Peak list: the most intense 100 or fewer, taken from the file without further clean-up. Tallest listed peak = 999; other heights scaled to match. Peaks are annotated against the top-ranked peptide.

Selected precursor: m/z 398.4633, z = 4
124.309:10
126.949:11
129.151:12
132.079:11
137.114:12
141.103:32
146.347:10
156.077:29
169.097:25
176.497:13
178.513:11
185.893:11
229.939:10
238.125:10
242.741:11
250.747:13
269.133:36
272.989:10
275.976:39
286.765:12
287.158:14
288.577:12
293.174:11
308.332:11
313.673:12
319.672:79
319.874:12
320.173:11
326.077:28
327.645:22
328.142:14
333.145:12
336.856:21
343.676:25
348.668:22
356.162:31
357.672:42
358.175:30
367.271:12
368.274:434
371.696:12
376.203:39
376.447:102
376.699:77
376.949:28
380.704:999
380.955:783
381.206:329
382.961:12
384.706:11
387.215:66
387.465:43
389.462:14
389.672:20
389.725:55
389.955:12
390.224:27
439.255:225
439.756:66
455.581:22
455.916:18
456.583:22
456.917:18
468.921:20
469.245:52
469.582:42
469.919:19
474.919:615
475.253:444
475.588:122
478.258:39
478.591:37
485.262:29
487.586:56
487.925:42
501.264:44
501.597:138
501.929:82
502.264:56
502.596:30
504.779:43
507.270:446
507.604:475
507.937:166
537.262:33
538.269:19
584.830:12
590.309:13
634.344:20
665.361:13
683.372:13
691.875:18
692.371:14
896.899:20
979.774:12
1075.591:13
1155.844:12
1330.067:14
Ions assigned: 156.077 [y1], 537.262 [y4], 269.133 [y4²⁺], 665.361 [y5], 389.725 [y6²⁺], 439.255 [y7²⁺], 293.174 [y7³⁺], 504.779 [y8²⁺], 336.856 [y8³⁺], 590.309 [y10²⁺], 474.919 [y12³⁺], 507.270 [y13³⁺], 380.704 [y13⁴⁺], 169.097 [b2], 357.672 [b7²⁺], 348.668 [b7-H2O²⁺], 141.103 [a2], 358.175 [b7²⁺+i], 380.955 [y13⁴⁺+i], 381.206 [y13⁴⁺+2i], 390.224 [y6²⁺+i], 439.756 [y7²⁺+i], 475.253 [y12³⁺+i], 475.588 [y12³⁺+2i], 507.604 [y13³⁺+i], 507.937 [y13³⁺+2i], 538.269 [y4+i]
Best candidate: APSRNGMVLKPHFH (confidence 99%)
PTMs: none; Chemical formula: C71H111N23O17S; Mass error: -0.5 ppm; Share of listed intensity explained: 69%; Bonds covered: 9 of 13; Protein's organism: Homo sapiens; Residues the ladder does not order: S3-R4, N5-G6, P11-F13

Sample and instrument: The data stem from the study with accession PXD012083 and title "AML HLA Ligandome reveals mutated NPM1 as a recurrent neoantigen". The material is from Homo sapiens. Conditions of this sample: material: peripheral blood mononuclear cells; clinical group: acute myeloid leukemia; extract: HLA-bound peptides (immunoprecipitation). Peptides analyzed as is, no protease digest. Fragmentation was done with CID.